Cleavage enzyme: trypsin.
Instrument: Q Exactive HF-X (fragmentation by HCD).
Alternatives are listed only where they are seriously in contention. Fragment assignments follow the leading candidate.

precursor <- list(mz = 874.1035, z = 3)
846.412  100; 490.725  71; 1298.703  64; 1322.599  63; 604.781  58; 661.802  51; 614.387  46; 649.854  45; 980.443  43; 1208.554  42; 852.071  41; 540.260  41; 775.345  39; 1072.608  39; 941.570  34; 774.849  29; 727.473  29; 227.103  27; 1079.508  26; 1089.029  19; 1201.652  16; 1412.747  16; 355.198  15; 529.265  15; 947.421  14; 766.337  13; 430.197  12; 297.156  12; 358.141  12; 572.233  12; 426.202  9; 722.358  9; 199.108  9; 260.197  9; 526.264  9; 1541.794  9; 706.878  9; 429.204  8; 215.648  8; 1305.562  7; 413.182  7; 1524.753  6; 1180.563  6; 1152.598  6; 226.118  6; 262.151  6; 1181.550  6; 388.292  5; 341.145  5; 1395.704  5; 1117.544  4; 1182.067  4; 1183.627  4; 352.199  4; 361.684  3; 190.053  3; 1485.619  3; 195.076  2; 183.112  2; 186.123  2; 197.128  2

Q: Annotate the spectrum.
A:
  260.20 y2
  388.29 y3
  614.39 y5
  727.47 y6
  941.57 y8
  1072.61 y9
  1201.65 y10
  1298.70 y11
  649.85 y11²⁺
  1412.75 y12
  706.88 y12²⁺
  1541.79 y13
  722.36 b6
  361.68 b6²⁺
  426.20 b7²⁺
  980.44 b8
  490.73 b8²⁺
  1079.51 b9
  540.26 b9²⁺
  1208.55 b10
  604.78 b10²⁺
  1322.60 b11
  661.80 b11²⁺
  774.85 b13²⁺
  947.42 b16²⁺
  1524.75 y13-NH3
  1305.56 b11-NH3
  766.34 b13-NH3²⁺
  1180.56 a10
  199.11 internal PE-CO
  227.10 internal PE
  341.15 internal ENP
  355.20 internal PEK
  358.14 internal PEM
  775.35 b13²⁺ 13C

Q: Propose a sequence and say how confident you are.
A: HAREVEEEVENPEMVDLPEKLK (99%)

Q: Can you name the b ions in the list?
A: b6, b7, b8, b9, b10, b11, b13 and b16.

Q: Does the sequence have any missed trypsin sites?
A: 2 missed, following R3 and K20.

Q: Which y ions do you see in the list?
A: y2, y3, y5, y6, y8, y9, y10, y11, y12 and y13.